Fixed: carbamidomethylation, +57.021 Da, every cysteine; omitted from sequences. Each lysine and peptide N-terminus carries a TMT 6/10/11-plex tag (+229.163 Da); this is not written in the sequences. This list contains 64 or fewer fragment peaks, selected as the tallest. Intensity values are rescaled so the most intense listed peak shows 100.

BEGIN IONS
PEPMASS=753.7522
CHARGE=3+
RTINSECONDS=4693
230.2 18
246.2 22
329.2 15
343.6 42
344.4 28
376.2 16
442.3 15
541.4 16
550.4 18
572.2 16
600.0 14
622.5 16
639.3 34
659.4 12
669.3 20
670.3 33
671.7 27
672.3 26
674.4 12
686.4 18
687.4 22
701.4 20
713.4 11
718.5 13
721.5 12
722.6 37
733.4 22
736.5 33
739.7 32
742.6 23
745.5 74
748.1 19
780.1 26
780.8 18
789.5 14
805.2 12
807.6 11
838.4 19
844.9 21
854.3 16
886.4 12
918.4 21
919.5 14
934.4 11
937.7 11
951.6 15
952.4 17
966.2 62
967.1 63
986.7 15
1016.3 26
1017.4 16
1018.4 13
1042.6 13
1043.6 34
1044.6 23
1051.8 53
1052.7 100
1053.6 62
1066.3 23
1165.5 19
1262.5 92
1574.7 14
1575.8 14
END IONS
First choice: unassigned
Observed mass: 2258.235 Da

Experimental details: The sample originates from Homo sapiens. Protein digestion was performed with trypsin. Instrument and fragmentation method: Orbitrap Fusion, CID. The fragment scans are low resolution (about ±0.5 m/z).